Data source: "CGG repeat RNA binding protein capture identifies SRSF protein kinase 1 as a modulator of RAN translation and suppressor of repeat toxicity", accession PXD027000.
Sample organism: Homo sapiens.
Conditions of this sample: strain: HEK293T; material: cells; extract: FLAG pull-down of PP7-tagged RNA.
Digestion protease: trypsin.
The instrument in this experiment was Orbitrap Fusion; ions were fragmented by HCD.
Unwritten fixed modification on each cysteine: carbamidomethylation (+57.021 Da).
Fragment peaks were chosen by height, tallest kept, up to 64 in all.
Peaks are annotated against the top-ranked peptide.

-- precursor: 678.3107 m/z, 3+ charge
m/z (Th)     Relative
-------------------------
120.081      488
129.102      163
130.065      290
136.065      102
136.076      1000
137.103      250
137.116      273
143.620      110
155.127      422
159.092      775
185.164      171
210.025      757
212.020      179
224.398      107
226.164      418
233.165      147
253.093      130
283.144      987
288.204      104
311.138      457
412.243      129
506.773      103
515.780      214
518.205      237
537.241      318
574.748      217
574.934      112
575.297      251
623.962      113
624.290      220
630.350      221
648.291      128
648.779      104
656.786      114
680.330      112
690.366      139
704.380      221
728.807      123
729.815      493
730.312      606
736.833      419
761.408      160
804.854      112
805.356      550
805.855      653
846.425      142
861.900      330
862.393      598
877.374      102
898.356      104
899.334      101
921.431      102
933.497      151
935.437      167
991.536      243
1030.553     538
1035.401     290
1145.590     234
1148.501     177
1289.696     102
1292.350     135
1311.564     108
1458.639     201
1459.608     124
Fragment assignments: 155.127 y1, 226.164 y2, 412.243 y3, 575.297 y4, 846.425 y7, 736.833 y12++, 805.356 y13++, 537.241 y13+++, 861.900 y14++, 574.934 y14+++, 935.437 y15++, 311.138 b2, 1458.639 b12, 729.815 b12++, 137.116 y1-H2O, 283.144 a2, 253.093 internal HD, 120.081 immonium F, 136.076 immonium Y, 159.092 immonium W, 730.312 b12++ isotope, 805.855 y13++ isotope
Candidate peptides:
1) YFLHDDR(+10)DDGVDYWAK(+8)	near certain
Monoisotopic mass: 2031.9082 Da | Cleavages seen: 9 of 15 | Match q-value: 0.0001 | Species: Homo sapiens | Order taken from the database: D5-D9, G10-D12